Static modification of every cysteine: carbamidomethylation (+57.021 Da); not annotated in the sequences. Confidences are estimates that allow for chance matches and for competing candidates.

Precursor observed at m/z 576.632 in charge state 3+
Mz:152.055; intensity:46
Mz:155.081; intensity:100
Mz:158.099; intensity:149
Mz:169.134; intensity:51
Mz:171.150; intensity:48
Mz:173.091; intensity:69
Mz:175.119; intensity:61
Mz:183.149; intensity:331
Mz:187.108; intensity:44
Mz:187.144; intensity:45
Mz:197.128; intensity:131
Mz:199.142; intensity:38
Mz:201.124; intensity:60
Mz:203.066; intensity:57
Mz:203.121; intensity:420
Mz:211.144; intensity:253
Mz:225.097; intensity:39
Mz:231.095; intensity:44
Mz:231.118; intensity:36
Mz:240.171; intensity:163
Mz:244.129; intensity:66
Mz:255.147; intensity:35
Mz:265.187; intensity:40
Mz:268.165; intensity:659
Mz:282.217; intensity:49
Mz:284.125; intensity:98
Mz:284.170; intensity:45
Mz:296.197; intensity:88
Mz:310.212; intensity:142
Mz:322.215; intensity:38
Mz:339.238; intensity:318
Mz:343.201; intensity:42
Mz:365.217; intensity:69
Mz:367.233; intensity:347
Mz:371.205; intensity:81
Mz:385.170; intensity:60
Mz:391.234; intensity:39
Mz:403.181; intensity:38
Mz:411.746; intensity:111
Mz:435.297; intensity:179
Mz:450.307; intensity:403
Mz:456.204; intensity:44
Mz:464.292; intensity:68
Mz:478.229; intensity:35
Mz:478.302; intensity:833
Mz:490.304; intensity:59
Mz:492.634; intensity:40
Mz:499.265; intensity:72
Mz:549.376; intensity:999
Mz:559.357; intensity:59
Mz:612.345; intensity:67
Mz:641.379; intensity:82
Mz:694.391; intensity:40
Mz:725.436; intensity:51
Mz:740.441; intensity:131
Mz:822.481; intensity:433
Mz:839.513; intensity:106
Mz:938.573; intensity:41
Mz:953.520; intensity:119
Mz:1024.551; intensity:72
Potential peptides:
- MVDSVTAAMPLIQSHK [0.99]
Chemical formula: C74H126N20O23S2
Calculated mass: 1726.8746 Da
Explained intensity: 18%
From protein: Extra-cytoplasmic Solute Receptor (bug, Q1LIR8)
Location: 211-226
Peak assignments:
  203.121 a2
  231.118 b2
  284.170 y2
  371.205 y3
  411.746 y7^2+
  499.265 y4
  612.345 y5
  725.436 y6
  822.481 y7
  953.520 y8
  1024.551 y9

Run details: Sample origin: Cupriavidus metallidurans CH34. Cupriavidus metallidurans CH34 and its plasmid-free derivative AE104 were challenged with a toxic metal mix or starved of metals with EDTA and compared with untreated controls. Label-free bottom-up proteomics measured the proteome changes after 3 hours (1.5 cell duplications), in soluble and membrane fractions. Experimental condition: medium: Tris-buffered mineral salt medium with sodium gluconate. The sample was digested using trypsin. The measurements used Orbitrap Exploris 480 as the mass spectrometer and HCD for fragmentation.